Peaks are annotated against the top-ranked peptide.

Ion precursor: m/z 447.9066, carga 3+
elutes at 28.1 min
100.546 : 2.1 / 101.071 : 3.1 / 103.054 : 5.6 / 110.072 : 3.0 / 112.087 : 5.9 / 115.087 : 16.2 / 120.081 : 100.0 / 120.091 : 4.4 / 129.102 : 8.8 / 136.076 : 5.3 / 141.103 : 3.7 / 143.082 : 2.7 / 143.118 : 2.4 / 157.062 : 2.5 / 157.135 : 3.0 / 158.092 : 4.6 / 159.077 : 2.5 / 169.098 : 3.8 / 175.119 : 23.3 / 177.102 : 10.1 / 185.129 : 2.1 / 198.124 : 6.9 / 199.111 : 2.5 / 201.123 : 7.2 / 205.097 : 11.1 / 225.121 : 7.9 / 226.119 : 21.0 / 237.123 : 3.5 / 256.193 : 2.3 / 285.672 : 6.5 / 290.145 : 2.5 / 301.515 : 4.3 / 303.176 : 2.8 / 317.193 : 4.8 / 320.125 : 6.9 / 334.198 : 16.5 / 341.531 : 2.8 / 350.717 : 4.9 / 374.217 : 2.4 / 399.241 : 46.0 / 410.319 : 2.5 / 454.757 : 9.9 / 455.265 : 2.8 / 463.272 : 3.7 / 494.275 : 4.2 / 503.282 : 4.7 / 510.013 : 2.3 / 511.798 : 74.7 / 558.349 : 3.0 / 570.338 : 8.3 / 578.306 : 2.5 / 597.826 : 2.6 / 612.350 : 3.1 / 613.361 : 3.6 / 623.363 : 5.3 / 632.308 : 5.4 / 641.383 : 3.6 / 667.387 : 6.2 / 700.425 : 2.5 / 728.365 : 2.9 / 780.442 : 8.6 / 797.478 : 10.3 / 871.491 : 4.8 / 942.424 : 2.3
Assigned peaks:
y1: 175.119
y5: 558.349
y7: 700.425
y7++: 350.717
y8: 797.478
y8++: 399.241
y9++: 463.272
y10++: 511.798
y12++: 597.826
b2: 205.097
b3: 320.125
y1-NH3: 158.092
y8-NH3: 780.442
y9-NH3++: 454.757
y10-NH3++: 503.282
a2: 177.102
internal AA-CO: 115.087
internal PA-CO: 141.103
internal AA: 143.082
internal PA: 169.098
internal PQ-CO: 198.124
internal PQ: 226.119
immonium Q: 101.071
immonium R-NH3: 112.087
immonium F: 120.081
Top candidate: FGDPQPAAGLGRR
Posterior probability: 99%
Not ruled out: n/a
Modifications: none
Elemental formula: C58H92N20O17
Cleavages seen: 8 of 12
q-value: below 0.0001
Neutral mass: 1340.698 Da
Order taken from the database: G9-R12

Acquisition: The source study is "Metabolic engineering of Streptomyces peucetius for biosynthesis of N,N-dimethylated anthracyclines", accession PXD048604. Sample from Streptomyces peucetius subsp. caesius. Protease used: trypsin. Measured on Q Exactive HF (HCD).